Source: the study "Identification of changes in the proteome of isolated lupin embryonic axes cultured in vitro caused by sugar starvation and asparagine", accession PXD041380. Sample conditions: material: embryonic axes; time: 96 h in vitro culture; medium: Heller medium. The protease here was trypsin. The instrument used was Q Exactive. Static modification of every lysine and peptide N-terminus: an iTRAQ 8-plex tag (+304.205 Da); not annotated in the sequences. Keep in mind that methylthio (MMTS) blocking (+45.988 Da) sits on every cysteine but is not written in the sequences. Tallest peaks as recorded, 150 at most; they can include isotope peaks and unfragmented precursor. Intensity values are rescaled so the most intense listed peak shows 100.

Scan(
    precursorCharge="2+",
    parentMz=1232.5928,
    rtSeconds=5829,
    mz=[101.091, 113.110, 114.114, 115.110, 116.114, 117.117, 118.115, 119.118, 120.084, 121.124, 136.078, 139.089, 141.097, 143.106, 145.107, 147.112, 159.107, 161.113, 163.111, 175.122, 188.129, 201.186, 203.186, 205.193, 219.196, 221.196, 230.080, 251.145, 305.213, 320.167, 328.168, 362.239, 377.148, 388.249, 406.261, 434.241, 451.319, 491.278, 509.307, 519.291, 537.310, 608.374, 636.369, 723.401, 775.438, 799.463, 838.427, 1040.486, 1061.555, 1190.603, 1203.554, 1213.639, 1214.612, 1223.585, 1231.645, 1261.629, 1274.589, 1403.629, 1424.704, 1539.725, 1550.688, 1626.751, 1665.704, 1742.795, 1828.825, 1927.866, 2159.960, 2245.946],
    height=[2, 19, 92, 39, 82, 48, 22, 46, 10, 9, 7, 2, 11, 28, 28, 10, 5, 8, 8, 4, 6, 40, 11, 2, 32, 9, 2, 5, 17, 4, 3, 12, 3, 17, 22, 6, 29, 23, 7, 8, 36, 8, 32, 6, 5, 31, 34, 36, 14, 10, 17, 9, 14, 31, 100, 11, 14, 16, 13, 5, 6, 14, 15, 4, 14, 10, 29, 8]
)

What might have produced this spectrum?
TMVSDSDYAEFDNFSK - confident, 99%

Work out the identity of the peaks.
451.319 (y1 +K); 799.463 (y4 +NFS); 1061.555 (y6 +FD); 1190.603 (y7 +E); 1261.629 (y8 +A); 1424.704 (y9 +Y); 1539.725 (y10 +D); 1626.751 (y11 +S); 1828.825 (y13 +SD); 1927.866 (y14 +V); 406.261 (b1 +T); 537.310 (b2 +M); 636.369 (b3 +V); 723.401 (b4 +S); 838.427 (b5 +D); 1040.486 (b7 +SD); 1203.554 (b8 +Y); 1274.589 (b9 +A); 1403.629 (b10 +E); 1550.688 (b11 +F); 1665.704 (b12 +D); 519.291 (b2-H2O); 509.307 (a2); 608.374 (a3); 1223.585 (p-H2O²⁺); 377.148 (int. FDN); 136.078 (Y immonium); 305.213 (cleaved tag); 113.110 (reporter); 114.114 (reporter); 115.110 (reporter); 116.114 (reporter); 117.117 (reporter); 118.115 (reporter); 119.118 (reporter)

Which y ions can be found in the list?
y1, y4, y6, y7, y8, y9, y10, y11, y13 and y14.

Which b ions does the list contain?
b1, b2, b3, b4, b5, b7, b8, b9, b10, b11 and b12.

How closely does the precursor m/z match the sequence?
Computed m/z 1232.5935, giving -0.6 ppm error.